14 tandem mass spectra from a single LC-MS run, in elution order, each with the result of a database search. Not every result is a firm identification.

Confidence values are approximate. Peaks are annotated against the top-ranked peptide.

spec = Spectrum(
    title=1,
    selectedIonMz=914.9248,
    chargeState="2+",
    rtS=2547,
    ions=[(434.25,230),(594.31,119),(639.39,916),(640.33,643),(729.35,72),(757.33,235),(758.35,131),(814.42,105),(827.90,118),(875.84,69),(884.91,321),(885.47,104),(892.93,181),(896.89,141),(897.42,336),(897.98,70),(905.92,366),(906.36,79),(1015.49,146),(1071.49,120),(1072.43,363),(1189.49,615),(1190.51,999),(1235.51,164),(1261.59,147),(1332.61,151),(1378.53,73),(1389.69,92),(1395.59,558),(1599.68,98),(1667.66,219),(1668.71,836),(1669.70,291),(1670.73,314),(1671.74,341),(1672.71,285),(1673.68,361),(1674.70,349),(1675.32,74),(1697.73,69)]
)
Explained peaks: 639.39 -> y7 | 1189.49 -> b7 | 757.33 -> b3 | 434.25 -> b1 | 758.35 -> b3 isotope | 1071.49 -> y11 | 594.31 -> b2 | 814.42 -> b4 | 906.36 -> precursor-NH3(2+) | 729.35 -> a3
Proposed peptide: [TMTpro]-EC[Carbamidomethyl]YGPYDAAGHGAR as its M+1 isotope - 0.75

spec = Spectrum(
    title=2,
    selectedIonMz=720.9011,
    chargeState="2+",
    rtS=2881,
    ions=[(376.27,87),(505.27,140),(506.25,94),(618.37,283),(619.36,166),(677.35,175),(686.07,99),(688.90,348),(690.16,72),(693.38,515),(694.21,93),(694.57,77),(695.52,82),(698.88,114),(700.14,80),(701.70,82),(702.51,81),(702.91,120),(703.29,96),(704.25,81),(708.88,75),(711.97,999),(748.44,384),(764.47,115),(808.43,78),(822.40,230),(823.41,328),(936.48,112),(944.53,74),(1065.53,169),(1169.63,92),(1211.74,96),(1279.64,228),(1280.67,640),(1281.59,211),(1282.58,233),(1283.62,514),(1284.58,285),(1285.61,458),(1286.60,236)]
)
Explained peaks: none made
Proposed peptide: unidentified

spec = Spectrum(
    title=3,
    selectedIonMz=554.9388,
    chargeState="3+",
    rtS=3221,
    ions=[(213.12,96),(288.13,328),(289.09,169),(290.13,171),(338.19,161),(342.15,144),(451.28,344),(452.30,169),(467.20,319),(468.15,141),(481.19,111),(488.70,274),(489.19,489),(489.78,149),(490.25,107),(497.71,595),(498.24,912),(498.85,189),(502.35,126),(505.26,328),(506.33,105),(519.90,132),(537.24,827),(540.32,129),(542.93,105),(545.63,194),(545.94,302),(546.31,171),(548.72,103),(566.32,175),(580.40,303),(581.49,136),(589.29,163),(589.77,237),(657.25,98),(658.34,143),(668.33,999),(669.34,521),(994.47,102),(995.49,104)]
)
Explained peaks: 668.33 -> b3 | 497.71 -> y8(2+) | 669.34 -> b3 isotope | 505.26 -> b2 | 467.20 -> y3 | 566.32 -> y4 | 589.29 -> b8-H2O(2+) | 338.19 -> y2 | 506.33 -> b2 isotope | 995.49 -> b6 | 994.47 -> y8
Proposed peptide: [TMTpro]-AEYPDDTVEYR as its M+1 isotope - 0.99
Mods: a TMTpro tag on the N-terminus
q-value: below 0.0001

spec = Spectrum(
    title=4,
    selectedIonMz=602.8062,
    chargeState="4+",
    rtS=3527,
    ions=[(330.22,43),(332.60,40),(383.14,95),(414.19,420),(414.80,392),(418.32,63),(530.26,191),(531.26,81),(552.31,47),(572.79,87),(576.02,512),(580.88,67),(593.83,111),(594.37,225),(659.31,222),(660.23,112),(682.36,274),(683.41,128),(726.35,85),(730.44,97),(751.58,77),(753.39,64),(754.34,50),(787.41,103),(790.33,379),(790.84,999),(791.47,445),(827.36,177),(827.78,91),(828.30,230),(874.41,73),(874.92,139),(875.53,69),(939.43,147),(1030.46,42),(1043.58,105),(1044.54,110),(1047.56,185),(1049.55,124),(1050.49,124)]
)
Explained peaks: 790.84 -> b11(2+) | 576.02 -> y15(3+) | 414.19 -> y7(2+) | 682.36 -> b3 or b9(2+) | 659.31 -> y5 | 530.26 -> y4 | 827.36 -> y7 | 939.43 -> y8-NH3 or b14(2+) | 874.92 -> b13(2+) | 660.23 -> y5 isotope | 1043.58 -> y9 | 730.44 -> y6 | 383.14 -> y3 | 827.78 -> y14(2+) | 726.35 -> b10(2+) | 531.26 -> y4 isotope | 753.39 -> b4 | 330.22 -> y5(2+)
Proposed peptide: [TMTpro]-FTEAPDRLESEPAEFHAR as its M+2 isotope - 0.99
Mods: a TMTpro tag on the N-terminus
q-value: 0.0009

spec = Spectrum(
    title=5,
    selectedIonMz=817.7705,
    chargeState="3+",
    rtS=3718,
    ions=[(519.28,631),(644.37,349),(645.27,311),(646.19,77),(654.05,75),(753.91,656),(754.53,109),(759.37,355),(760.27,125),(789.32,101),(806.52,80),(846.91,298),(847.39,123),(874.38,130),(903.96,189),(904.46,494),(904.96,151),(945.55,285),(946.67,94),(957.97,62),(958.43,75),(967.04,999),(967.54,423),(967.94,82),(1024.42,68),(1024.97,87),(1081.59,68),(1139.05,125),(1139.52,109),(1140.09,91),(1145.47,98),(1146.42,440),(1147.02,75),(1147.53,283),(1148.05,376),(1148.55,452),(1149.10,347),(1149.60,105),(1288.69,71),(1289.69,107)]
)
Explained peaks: 967.04 -> y15(2+) | 753.91 -> y11(2+) | 519.28 -> b2 | 904.46 -> b11(2+) | 759.37 -> y7 | 644.37 -> y6 | 846.91 -> b10(2+) | 945.55 -> b6 | 874.38 -> y8 | 1139.05 -> b16(2+) | 760.27 -> y7 isotope | 1289.69 -> y9-NH3 | 789.32 -> b9(2+) | 1145.47 -> b8 | 946.67 -> b6 isotope | 654.05 -> y9(2+) | 1288.69 -> y9-H2O | 1024.42 -> y16(2+) | 957.97 -> y15-H2O(2+)
Proposed peptide: [TMTpro]-VDPLTDAEK[TMTpro]N[Deamidated]DGALNNR - 0.75; alternatively [TMTpro]-VDPLTDAEK[TMTpro]NDGALNN[Deamidated]R - 0.20

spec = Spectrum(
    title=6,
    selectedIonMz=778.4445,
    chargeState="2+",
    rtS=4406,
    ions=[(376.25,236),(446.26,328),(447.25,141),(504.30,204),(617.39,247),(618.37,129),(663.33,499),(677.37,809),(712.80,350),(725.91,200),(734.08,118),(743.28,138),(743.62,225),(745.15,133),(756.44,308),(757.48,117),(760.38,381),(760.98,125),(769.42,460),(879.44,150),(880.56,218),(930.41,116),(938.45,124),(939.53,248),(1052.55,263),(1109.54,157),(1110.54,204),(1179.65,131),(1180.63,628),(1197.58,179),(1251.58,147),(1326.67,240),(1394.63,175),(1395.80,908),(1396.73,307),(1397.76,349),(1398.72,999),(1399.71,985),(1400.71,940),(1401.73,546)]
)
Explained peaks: 769.42 -> precursor-H2O(2+) | 446.26 -> y4 | 617.39 -> b4 | 376.25 -> b1 | 504.30 -> b3 | 1109.54 -> b8 | 879.44 -> b6 | 1179.65 -> y11 | 618.37 -> b4 isotope | 938.45 -> y8
Proposed peptide: [TMTpro]-AGALYVTESALR as its M+1 isotope - 0.65

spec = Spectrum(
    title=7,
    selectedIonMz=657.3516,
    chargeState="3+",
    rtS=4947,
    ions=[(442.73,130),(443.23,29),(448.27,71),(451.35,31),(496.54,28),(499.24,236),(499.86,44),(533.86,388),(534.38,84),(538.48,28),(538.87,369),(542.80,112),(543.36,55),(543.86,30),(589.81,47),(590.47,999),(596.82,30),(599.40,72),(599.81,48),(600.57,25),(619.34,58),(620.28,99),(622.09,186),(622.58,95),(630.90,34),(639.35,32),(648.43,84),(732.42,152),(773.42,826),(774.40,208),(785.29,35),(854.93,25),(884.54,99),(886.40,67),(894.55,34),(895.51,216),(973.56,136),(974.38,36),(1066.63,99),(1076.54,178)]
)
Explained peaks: 590.47 -> b8-H2O(2+) | 773.42 -> y7 | 533.86 -> b7-H2O(2+) | 774.40 -> y7 isotope | 973.56 -> y9 | 542.80 -> b7(2+) | 1066.63 -> b7-H2O | 884.54 -> b5 | 599.40 -> b8(2+) | 886.40 -> y8 | 974.38 -> y9 isotope | 785.29 -> b4 | 854.93 -> b13(2+)
Proposed peptide: [TMTpro]-STYEVISLPDDLASR - 0.90
Mods: a TMTpro tag on the N-terminus
Error: +0.0 ppm
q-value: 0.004
Specificity: one end was not made by the enzyme

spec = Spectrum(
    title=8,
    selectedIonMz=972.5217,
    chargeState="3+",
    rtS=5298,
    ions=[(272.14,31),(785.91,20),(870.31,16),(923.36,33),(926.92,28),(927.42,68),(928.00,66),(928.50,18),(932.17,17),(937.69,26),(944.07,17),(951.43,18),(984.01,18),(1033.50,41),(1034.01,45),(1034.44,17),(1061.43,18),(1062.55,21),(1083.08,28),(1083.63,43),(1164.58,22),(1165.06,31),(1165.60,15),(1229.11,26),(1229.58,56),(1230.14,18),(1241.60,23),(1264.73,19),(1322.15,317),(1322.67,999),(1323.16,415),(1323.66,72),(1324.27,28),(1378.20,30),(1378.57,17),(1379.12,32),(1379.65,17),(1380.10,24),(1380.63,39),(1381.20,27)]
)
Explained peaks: 1322.15 -> b22(2+) | 1229.58 -> y11-H2O | 1083.63 -> b7-NH3 | 272.14 -> y2 | 1062.55 -> y20(2+)
Proposed peptide: [TMTpro]-EWLGRPGLVEGAPADLVVYEADPR as its M+2 isotope - 0.80

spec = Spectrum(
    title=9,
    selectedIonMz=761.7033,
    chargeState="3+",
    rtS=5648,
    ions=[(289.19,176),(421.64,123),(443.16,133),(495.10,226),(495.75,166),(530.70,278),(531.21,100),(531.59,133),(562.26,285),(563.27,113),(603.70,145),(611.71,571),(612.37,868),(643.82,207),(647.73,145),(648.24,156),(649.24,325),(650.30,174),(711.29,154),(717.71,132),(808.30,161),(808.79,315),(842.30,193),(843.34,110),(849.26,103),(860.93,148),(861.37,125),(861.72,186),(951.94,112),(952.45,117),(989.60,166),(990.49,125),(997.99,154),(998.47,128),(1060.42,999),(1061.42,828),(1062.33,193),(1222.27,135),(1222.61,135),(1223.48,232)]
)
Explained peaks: 1060.42 -> b6 | 1061.42 -> b6 isotope | 611.71 -> y10(2+) | 649.24 -> y5 | 808.79 -> b11-H2O(2+) | 562.26 -> y4 | 530.70 -> b6(2+) | 643.82 -> b8(2+) | 842.30 -> b4 | 289.19 -> y2 | 650.30 -> y5 isotope | 711.29 -> b3 | 860.93 -> b12(2+) | 647.73 -> y11(2+) | 1222.61 -> y10 | 717.71 -> b9(2+) | 843.34 -> b4 isotope | 849.26 -> y7
Proposed peptide: [TMTpro]-QYDMFAPEFSLSC[Carbamidomethyl]LNR as its M+1 isotope - 0.99
Mods: a TMTpro tag on the N-terminus and carbamidomethylation on C13
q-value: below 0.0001

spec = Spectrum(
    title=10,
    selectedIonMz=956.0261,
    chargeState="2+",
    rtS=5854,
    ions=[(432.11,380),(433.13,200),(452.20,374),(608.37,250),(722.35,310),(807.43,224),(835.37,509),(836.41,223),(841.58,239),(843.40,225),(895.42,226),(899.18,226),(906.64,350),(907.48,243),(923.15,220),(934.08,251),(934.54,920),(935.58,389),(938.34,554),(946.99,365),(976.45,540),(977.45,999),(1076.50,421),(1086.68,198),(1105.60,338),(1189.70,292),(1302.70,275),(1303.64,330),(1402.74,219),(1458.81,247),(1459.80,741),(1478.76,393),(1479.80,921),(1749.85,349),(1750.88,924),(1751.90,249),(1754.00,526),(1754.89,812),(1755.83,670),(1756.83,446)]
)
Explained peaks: 934.54 -> b6 | 976.45 -> y9 | 835.37 -> b5 | 1478.76 -> b12 | 935.58 -> b6 isotope | 432.11 -> y3 | 452.20 -> b1 | 722.35 -> b4 | 1302.70 -> y12 | 608.37 -> b3 | 1458.81 -> y14 | 807.43 -> a5 | 836.41 -> b5 isotope | 1086.68 -> b8-H2O
Proposed peptide: [TMTpro]-FGVNLVGLTTGDAWR as its M+1 isotope - 0.75

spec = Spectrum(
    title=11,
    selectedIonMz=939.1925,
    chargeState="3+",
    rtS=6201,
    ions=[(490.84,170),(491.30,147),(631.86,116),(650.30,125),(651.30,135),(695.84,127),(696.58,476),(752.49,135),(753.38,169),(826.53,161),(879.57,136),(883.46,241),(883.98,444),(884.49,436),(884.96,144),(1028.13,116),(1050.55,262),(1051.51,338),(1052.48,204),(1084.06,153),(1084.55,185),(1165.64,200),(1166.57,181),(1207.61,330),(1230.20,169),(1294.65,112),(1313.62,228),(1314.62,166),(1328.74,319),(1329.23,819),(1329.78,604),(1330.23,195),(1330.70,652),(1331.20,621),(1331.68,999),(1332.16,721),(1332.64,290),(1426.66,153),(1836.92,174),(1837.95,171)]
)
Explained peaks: 883.98 -> b11(2+) | 1050.55 -> y8 | 1165.64 -> y9 | 1166.57 -> y9 isotope | 490.84 -> b4(2+) | 1084.06 -> b14(2+) | 491.30 -> b2 | 752.49 -> b9(2+) | 695.84 -> b8(2+) | 650.30 -> y5 | 631.86 -> b7(2+) | 1294.65 -> y10-H2O
Proposed peptide: [TMTpro]-VSGK[TMTpro]PLAELFDTWLYQPSR - 0.90
Mods: a TMTpro tag on the N-terminus and a TMTpro tag on K4
Error: -0.3 ppm
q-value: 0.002

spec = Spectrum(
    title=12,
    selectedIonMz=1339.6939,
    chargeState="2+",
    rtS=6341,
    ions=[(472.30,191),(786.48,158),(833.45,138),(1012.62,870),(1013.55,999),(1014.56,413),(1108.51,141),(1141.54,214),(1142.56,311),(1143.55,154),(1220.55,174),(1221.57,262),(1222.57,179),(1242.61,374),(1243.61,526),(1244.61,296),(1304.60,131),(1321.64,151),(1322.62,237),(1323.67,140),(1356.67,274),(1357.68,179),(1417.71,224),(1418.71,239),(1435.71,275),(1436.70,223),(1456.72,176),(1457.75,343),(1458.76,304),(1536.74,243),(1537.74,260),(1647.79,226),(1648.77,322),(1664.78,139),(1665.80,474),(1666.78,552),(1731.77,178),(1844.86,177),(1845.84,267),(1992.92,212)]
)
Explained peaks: 1012.62 -> y10 | 1666.78 -> b11 isotope | 1665.80 -> b11 | 1242.61 -> y12 | 1648.77 -> b11-NH3 | 1435.71 -> b9 | 1221.57 -> b7 | 1537.74 -> b10 isotope | 1536.74 -> b10 | 1418.71 -> b9-NH3 | 1322.62 -> b8 | 1647.79 -> b11-H2O | 1417.71 -> b9-H2O | 1436.70 -> b9 isotope | 1141.54 -> y11 | 472.30 -> y4 | 1222.57 -> b7 isotope | 1844.86 -> y17 | 1456.72 -> y14 | 786.48 -> y8 | 1108.51 -> b6 | 1323.67 -> b8 isotope | 833.45 -> b4 | 1304.60 -> b8-H2O
Proposed peptide: [TMTpro]-FSFFN[Deamidated]C[Carbamidomethyl]LTLTEPEAGADLLAR as its M+1 isotope - 0.90
Mods: a TMTpro tag on the N-terminus, deamidation on N5 and carbamidomethylation on C6

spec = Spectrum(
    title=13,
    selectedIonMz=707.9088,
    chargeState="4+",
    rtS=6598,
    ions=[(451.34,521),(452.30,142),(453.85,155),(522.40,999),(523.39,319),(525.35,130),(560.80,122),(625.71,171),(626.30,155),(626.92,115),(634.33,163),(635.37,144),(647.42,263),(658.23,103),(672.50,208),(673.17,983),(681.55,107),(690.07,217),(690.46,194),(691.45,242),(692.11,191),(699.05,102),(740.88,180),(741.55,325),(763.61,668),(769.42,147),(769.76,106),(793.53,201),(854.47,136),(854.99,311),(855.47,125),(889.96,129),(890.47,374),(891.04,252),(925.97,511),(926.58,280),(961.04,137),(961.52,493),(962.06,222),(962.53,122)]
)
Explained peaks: 522.40 -> y2 | 451.34 -> y1 | 925.97 -> b15(2+) | 961.52 -> b16(2+) | 890.47 -> b14(2+) | 523.39 -> y2 isotope | 740.88 -> b11(2+) | 453.85 -> y6(2+) | 452.30 -> y1 isotope | 854.47 -> b13(2+)
Proposed peptide: [TMTpro]-SLDYDVVTALVQVAAAPSSIAK[TMTpro] as its M+2 isotope - 0.60

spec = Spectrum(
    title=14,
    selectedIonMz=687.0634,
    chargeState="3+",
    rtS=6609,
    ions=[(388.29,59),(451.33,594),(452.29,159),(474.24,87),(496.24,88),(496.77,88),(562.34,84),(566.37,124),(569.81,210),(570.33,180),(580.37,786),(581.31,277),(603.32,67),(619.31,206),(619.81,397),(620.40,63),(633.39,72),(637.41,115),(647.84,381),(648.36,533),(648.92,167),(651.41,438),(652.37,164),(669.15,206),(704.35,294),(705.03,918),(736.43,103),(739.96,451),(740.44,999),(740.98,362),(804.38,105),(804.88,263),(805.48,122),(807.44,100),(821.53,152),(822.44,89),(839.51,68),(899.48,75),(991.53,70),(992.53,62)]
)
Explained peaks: 580.37 -> y2 | 451.33 -> y1 | 739.96 -> b11(2+) | 651.41 -> y3 | 619.81 -> b8(2+) | 647.84 -> b9(2+) | 704.35 -> b10(2+) | 581.31 -> y2 isotope | 804.88 -> b12(2+) | 569.81 -> b7(2+) | 652.37 -> y3 isotope | 452.29 -> y1 isotope | 821.53 -> y5 | 822.44 -> y5 isotope | 496.24 -> b6(2+) | 562.34 -> y2-H2O | 633.39 -> y3-H2O | 991.53 -> b6
Proposed peptide: [TMTpro]-AMELLEFVGLAEK[TMTpro] as its M+1 isotope - 0.90
Mods: a TMTpro tag on the N-terminus and a TMTpro tag on K13
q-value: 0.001

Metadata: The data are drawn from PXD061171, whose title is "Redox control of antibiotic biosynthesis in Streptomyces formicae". This sample is of Streptomyces formicae origin. Experimental condition: material: whole-cell biomass; medium: SFM agar; time: 5 days growth. Proteins were proteolysed with trypsin. For these measurements the instrument was Orbitrap Eclipse and fragmentation was done by CID. Fragment masses are of low resolution, good to about 0.5 m/z.